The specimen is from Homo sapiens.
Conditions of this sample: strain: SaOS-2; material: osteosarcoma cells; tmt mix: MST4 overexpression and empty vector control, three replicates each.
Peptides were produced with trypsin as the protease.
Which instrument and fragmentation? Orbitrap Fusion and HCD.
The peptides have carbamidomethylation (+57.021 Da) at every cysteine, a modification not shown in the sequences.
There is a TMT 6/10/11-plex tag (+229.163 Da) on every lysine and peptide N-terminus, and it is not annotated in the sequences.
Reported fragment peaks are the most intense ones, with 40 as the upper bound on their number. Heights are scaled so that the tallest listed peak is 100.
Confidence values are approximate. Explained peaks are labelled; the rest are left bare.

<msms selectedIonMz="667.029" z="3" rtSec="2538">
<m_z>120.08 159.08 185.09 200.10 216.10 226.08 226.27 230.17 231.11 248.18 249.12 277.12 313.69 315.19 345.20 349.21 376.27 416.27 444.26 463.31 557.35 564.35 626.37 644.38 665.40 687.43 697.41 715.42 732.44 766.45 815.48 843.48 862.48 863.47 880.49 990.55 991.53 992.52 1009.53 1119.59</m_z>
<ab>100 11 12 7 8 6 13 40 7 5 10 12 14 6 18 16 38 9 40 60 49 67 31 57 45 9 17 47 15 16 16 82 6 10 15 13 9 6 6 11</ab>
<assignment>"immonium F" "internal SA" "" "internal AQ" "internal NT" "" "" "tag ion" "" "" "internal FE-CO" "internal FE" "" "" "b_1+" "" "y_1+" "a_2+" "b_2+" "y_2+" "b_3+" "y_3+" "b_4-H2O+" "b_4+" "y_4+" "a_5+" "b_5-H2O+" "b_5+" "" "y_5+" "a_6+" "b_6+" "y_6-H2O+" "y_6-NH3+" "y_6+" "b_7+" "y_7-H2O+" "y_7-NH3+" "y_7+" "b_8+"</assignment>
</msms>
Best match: DVISAQFENTTTSK - 99%
Mods: only the fixed ones
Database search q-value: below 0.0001
Protein: Zinc finger MYM-type protein 4 (ZMYM4, Q5VZL5)
Precursor neutral mass: 1998.065 Da
Order not shown by the fragments: none